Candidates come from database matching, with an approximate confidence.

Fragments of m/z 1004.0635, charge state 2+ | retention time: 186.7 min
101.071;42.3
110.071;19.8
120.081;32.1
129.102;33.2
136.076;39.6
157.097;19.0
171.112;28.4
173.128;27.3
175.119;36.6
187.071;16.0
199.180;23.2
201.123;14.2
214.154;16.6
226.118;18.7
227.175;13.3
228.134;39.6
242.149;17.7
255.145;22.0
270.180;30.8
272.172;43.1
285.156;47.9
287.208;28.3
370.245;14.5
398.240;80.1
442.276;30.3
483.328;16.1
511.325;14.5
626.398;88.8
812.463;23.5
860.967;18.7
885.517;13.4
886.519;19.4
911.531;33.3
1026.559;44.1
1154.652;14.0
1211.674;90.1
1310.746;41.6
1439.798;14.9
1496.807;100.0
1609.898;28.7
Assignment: IGVQIGEVGKDVADAIGLPR - 99%
Modifications: none
Chemical formula: C88H151N25O28
Monoisotopic mass: 2006.1160 Da
Mass error: -1.8 ppm
Matched intensity: 81%
From protein: Probable periplasmic serine endoprotease DegP-like (L490_3525, A0ABR4RIB8)
Residues: 287-306
Precursor neutral mass: 2006.112 Da
Stretches of unproven order: I1-G2, A13-D14, A15-I16, G17-L18
Matched peaks:
m/z 101.07: immonium Q
m/z 129.10: internal-GV-CO
m/z 157.10: internal-GV
m/z 171.11: b2
m/z 175.12: y1
m/z 187.07: internal-GE
m/z 214.15: internal-QI-CO
m/z 228.13: internal-VQ
m/z 242.15: internal-QI
m/z 255.15: y2-NH3
m/z 270.18: b3
m/z 272.17: y2
m/z 285.16: internal-GVQ
m/z 370.25: a4
m/z 398.24: b4
m/z 442.28: y4
m/z 483.33: a5
m/z 511.33: b5
m/z 626.40: y6
m/z 812.46: y8
m/z 860.97: y17-NH3^2
m/z 911.53: y9
m/z 1026.56: y10
m/z 1154.65: y11
m/z 1211.67: y12
m/z 1310.75: y13
m/z 1439.80: y14
m/z 1496.81: y15
m/z 1609.90: y16

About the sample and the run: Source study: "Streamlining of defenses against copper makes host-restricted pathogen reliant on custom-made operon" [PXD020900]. The analysed material came from Bordetella bronchiseptica. French press lysis; ultracentrifugation into soluble and insoluble fractions; short SDS-PAGE stacking, one gel slice per sample, in-gel trypsin digestion; nanoLC C18 500 mm, 170 min gradient; Q Exactive HCD top-15 DDA. Enzyme used for proteolysis: trypsin. The measurements were made on Q Exactive.